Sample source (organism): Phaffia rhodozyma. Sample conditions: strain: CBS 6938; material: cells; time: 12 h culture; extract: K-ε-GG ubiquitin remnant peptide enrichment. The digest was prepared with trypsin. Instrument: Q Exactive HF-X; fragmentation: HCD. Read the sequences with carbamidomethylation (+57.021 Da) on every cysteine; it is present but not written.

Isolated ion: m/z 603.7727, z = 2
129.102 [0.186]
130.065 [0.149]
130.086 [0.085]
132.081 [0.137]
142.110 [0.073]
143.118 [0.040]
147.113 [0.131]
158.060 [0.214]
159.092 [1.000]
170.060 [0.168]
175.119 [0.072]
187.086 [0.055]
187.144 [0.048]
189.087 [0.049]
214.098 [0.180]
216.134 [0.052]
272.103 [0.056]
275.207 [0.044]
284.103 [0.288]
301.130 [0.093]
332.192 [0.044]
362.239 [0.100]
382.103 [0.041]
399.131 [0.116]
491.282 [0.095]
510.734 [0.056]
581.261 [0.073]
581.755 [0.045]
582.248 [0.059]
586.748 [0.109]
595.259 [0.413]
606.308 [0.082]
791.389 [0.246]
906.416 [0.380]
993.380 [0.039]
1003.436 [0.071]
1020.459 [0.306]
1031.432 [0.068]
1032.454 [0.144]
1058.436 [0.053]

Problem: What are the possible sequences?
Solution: WNDGQDESKK
ID confidence: 0.99
Also possible: n/a

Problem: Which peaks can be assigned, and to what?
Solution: y1-18 = 129.102; y1-17 = 130.086; y1 = 147.113; immonium W = 159.092; internal SK = 216.134; y2 = 275.207; b2-17 = 284.103; b2 = 301.130; y3 = 362.239; b3-17 = 399.131; y4 = 491.282; y9^2 = 510.734; precursor-17^2 = 595.259; y5 = 606.308; y7 = 791.389; y8 = 906.416; y9-17 = 1003.436; y9 = 1020.459

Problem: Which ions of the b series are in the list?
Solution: b2.

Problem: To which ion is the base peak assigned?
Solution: The ion at m/z 159.092 is immonium W, corresponding to the immonium ion of tryptophan.